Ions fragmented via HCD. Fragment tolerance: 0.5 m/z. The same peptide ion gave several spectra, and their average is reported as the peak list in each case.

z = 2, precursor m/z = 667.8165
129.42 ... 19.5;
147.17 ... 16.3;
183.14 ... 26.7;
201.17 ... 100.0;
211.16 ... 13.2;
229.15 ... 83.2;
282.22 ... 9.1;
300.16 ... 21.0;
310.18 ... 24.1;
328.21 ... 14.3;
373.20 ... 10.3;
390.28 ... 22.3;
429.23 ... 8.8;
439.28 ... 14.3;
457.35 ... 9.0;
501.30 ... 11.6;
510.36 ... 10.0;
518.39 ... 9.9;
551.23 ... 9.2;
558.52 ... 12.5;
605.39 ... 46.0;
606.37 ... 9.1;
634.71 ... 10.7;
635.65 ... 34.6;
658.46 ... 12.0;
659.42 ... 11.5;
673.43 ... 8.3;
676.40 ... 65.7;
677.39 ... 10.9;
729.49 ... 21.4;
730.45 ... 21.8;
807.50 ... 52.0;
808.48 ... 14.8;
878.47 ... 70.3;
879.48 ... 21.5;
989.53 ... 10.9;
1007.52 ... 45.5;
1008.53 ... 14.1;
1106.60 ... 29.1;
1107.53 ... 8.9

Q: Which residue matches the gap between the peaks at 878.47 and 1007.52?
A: The interval measures 129.05 and matches glutamate (E), residue mass 129.04.

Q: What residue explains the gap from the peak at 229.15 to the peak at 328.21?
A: Measured gap 99.06 versus residue mass 99.07: a match to valine (V).

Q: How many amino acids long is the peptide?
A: It contains 12 residues.

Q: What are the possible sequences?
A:
* EVVEAMASQNEK [firm, 99%]

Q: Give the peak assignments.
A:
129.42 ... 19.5 [?];
147.17 ... 16.3 [y1];
183.14 ... 26.7 [?];
201.17 ... 100.0 [a2];
211.16 ... 13.2 [b2-H2O];
229.15 ... 83.2 [b2];
282.22 ... 9.1 [?];
300.16 ... 21.0 [a3];
310.18 ... 24.1 [b3-H2O];
328.21 ... 14.3 [b3];
373.20 ... 10.3 [y3-NH3];
390.28 ... 22.3 [y3];
429.23 ... 8.8 [a4];
439.28 ... 14.3 [b4-H2O];
457.35 ... 9.0 [b4];
501.30 ... 11.6 [y4-NH3];
510.36 ... 10.0 [b5-H2O];
518.39 ... 9.9 [y4];
551.23 ... 9.2 [?];
558.52 ... 12.5 [?];
605.39 ... 46.0 [y5];
606.37 ... 9.1 [y5 iso1];
634.71 ... 10.7 [?];
635.65 ... 34.6 [?];
658.46 ... 12.0 [?];
659.42 ... 11.5 [?];
673.43 ... 8.3 [?];
676.40 ... 65.7 [y6];
677.39 ... 10.9 [y6 iso1];
729.49 ... 21.4 [?];
730.45 ... 21.8 [b7];
807.50 ... 52.0 [y7];
808.48 ... 14.8 [y7 iso1];
878.47 ... 70.3 [y8];
879.48 ... 21.5 [y8 iso1];
989.53 ... 10.9 [y9-H2O];
1007.52 ... 45.5 [y9];
1008.53 ... 14.1 [y9 iso1];
1106.60 ... 29.1 [y10];
1107.53 ... 8.9 [y10 iso1]